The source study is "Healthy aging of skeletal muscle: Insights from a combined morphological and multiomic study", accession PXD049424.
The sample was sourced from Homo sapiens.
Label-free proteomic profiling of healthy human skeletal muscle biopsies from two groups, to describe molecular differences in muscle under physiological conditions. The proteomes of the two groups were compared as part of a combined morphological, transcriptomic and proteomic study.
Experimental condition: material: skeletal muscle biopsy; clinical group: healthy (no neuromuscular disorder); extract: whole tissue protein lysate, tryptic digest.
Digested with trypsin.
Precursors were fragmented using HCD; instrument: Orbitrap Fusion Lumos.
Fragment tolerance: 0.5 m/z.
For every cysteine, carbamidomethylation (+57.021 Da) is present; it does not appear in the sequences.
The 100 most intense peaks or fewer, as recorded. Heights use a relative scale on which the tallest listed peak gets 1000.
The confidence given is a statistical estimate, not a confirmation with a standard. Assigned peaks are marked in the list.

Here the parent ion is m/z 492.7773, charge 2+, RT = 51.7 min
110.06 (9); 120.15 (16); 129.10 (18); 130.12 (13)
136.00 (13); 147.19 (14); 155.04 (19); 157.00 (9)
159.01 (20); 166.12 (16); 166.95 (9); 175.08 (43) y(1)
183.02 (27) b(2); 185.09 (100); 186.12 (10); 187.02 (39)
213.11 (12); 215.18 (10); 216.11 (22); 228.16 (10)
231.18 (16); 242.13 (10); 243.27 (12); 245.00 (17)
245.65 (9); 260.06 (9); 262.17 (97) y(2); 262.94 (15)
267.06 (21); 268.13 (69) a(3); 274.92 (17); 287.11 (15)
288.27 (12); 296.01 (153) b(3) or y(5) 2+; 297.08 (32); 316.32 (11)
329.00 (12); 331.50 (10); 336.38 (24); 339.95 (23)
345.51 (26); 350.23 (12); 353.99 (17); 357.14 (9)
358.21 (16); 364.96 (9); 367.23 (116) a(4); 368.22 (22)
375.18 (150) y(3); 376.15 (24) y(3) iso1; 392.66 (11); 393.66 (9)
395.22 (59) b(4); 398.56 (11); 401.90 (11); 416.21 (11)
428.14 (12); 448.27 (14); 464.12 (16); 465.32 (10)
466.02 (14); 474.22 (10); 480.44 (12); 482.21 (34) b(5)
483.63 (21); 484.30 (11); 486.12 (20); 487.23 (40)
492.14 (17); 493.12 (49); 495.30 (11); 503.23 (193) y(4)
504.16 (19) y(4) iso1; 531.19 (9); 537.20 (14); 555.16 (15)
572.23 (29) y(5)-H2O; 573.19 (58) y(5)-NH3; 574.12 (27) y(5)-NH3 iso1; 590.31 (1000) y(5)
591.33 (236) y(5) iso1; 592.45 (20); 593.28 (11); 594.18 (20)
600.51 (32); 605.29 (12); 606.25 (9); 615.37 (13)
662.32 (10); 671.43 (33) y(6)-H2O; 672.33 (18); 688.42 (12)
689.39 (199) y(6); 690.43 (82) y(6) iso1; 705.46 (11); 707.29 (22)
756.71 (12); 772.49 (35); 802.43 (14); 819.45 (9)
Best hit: E(-h2o)ALVSQLSR (medium, 80%)
Neutral mass: 983.540 Da